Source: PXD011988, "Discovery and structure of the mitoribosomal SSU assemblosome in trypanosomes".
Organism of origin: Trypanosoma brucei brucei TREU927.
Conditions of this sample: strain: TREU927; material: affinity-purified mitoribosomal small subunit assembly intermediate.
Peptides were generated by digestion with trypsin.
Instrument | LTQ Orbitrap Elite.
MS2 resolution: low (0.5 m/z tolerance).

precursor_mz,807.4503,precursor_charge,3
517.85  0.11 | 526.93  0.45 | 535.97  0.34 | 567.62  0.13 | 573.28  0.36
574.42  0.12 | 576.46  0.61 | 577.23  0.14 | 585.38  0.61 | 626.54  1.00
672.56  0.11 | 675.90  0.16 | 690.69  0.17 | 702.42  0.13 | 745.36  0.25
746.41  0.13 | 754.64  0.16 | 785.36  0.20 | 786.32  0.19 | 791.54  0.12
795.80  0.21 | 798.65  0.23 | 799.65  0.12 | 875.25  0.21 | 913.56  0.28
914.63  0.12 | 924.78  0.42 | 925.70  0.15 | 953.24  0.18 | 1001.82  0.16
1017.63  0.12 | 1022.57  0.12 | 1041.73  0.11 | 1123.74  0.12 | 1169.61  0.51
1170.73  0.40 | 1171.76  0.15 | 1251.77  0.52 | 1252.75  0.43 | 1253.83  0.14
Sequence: HSRPTINYTVPLQQLVGGAGIAK
P(correct): 90%
Competing matches: none
Modifications: none; Molecular formula: C108H178N32O31; Monoisotopic mass: 2419.3336 Da; Error: -1.9 ppm; Backbone bonds with an ion: 8 of 22; From protein: Uncharacterized protein (Tb04.3M17.250, Q584L1); Residues: 98-120; Organism: Trypanosoma brucei; Measured neutral mass: 2419.329 Da
Peak assignments: 535.97 -> b9++ | 573.28 -> y7 | 574.42 -> y7 iso1 | 585.38 -> b10++ | 626.54 -> y13++ | 675.90 -> y14++ | 690.69 -> b12++ | 745.36 -> b13-H2O++ | 754.64 -> b13++ | 785.36 -> y9 | 875.25 -> b15++ | 913.56 -> y10 | 914.63 -> y10 iso1 | 924.78 -> b16++ | 953.24 -> b17++ | 1041.73 -> y11 | 1169.61 -> b10 | 1170.73 -> b10 iso1 | 1251.77 -> y13 | 1252.75 -> y13 iso1